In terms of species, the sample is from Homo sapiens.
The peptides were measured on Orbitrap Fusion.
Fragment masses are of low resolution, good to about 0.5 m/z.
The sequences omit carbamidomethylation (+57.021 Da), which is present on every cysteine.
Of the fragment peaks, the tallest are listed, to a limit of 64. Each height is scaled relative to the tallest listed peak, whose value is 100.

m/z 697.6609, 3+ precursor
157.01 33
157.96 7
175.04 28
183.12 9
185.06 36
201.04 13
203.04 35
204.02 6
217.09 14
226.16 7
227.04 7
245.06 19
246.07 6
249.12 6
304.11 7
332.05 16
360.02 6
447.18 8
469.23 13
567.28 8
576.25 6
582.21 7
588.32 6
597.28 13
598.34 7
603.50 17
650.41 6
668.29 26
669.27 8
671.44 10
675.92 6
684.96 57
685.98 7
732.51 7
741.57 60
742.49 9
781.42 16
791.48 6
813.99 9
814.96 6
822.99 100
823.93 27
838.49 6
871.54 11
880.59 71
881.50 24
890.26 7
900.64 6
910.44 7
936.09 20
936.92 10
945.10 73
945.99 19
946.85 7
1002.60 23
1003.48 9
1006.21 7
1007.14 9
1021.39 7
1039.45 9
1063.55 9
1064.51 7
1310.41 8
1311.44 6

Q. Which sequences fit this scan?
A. SDEDYLYR(+10.01)EELAQFHR(+10.01) (confidence 0.99)

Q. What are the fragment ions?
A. 175.04: a2, 185.06: y1, 203.04: b2, 332.05: b3, 447.18: b4, 469.23: y3, 597.28: y4, 603.50: y9++, 650.41: y5-H2O, 668.29: y5, 669.27: y5 13C, 675.92: y10-H2O++, 684.96: y10++, 732.51: y11-H2O++, 741.57: y11++, 781.42: y6, 813.99: y12-H2O++, 822.99: y12++, 871.54: y13-H2O++, 880.59: y13++, 910.44: y7, 936.09: y14-H2O++, 945.10: y14++, 1002.60: y15++, 1039.45: y8, 1310.41: b10, 1311.44: b10 13C

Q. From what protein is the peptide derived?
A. NADPH--cytochrome P450 reductase (POR, P16435), residues 569 to 584.

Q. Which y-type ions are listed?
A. y1, y3, y4, y5, y6, y7, y8, y9, y10, y11, y12, y13, y14 and y15.

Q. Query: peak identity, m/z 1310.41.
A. At m/z 1310.41 the ion is b10, which denotes the first 10 residues (SDEDYLYREE), charge 1+.